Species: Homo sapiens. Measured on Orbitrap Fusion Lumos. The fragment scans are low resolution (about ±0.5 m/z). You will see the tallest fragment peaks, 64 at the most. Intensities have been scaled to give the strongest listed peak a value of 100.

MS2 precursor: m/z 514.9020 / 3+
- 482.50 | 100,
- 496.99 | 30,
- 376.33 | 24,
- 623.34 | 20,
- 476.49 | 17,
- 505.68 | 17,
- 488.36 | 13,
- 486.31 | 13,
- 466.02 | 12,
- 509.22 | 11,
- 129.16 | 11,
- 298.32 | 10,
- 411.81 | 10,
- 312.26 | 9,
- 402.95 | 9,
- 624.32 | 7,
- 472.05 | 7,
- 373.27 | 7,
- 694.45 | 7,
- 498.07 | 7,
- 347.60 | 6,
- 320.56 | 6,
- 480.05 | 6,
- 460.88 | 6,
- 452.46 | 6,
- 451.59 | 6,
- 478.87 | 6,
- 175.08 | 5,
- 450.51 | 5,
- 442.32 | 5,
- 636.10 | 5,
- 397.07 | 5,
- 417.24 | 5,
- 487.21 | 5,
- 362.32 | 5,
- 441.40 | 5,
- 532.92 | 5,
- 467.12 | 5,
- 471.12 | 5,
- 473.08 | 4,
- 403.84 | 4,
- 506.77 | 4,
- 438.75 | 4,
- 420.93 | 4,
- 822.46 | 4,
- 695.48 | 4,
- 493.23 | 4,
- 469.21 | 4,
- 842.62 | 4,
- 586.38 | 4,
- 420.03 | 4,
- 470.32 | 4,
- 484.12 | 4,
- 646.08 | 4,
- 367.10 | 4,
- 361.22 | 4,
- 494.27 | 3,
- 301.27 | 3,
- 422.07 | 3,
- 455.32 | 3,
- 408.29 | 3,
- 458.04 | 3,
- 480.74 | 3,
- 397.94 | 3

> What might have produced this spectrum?
GSRGQHQAHS(+79.97)LER
Confidence: 99%

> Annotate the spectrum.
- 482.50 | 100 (prec-H3PO4+++),
- 496.99 | 30 (?),
- 376.33 | 24 (b7++ or b10+++),
- 623.34 | 20 (b6 or y5-H3PO4),
- 476.49 | 17 (?),
- 505.68 | 17 (?),
- 488.36 | 13 (?),
- 486.31 | 13 (b5 or y4-H3PO4),
- 466.02 | 12 (?),
- 509.22 | 11 (prec-H2O+++),
- 129.16 | 11 (?),
- 298.32 | 10 (?),
- 411.81 | 10 (b8++ or y7-H3PO4++),
- 312.26 | 9 (b6++ or y5-H3PO4++),
- 402.95 | 9 (b8-H2O++),
- 624.32 | 7 (?),
- 472.05 | 7 (?),
- 373.27 | 7 (?),
- 694.45 | 7 (?),
- 498.07 | 7 (?),
- 347.60 | 6 (?),
- 320.56 | 6 (?),
- 480.05 | 6 (?),
- 460.88 | 6 (?),
- 452.46 | 6 (?),
- 451.59 | 6 (?),
- 478.87 | 6 (?),
- 175.08 | 5 (y1),
- 450.51 | 5 (?),
- 442.32 | 5 (?),
- 636.10 | 5 (b12-H3PO4++),
- 397.07 | 5 (?),
- 417.24 | 5 (y3),
- 487.21 | 5 (?),
- 362.32 | 5 (?),
- 441.40 | 5 (?),
- 532.92 | 5 (?),
- 467.12 | 5 (?),
- 471.12 | 5 (?),
- 473.08 | 4 (?),
- 403.84 | 4 (?),
- 506.77 | 4 (?),
- 438.75 | 4 (?),
- 420.93 | 4 (?),
- 822.46 | 4 (?),
- 695.48 | 4 (?),
- 493.23 | 4 (?),
- 469.21 | 4 (?),
- 842.62 | 4 (?),
- 586.38 | 4 (?),
- 420.03 | 4 (?),
- 470.32 | 4 (?),
- 484.12 | 4 (?),
- 646.08 | 4 (?),
- 367.10 | 4 (?),
- 361.22 | 4 (?),
- 494.27 | 3 (?),
- 301.27 | 3 (b3),
- 422.07 | 3 (?),
- 455.32 | 3 (?),
- 408.29 | 3 (?),
- 458.04 | 3 (?),
- 480.74 | 3 (?),
- 397.94 | 3 (?)

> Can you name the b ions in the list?
b3.

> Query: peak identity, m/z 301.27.
m/z 301.27 = b3; the first 3 residues (GSR), charge 1+.